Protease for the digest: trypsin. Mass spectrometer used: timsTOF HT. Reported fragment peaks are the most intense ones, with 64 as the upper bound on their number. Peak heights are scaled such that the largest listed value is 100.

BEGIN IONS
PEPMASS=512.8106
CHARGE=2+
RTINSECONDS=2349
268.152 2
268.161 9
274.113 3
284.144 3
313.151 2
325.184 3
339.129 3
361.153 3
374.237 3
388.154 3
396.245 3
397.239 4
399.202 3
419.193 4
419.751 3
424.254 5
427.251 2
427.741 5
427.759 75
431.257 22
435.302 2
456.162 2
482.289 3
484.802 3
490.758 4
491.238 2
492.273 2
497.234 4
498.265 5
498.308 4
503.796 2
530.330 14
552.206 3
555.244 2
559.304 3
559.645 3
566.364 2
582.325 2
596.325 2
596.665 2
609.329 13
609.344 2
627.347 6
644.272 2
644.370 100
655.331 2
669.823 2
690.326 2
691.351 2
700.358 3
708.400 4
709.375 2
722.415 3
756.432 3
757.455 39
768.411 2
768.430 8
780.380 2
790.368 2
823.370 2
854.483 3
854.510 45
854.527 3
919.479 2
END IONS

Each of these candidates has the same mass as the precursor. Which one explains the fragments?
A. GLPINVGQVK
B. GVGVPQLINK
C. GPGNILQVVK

A
Matched fragment ions of the b and y series: 8 for A, 1 for B and 0 for C.

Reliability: 0.99
Ions assigned:
374.237 → y3 +QVK
431.257 → y4 +G
530.330 → y5 +V
644.370 → y6 +N
757.455 → y7 +I
854.510 → y8 +P
427.759 → y8 2+
268.161 → b3 +GLP
627.347 → y6-NH3
325.184 → int(PIN)
424.254 → int(PINV)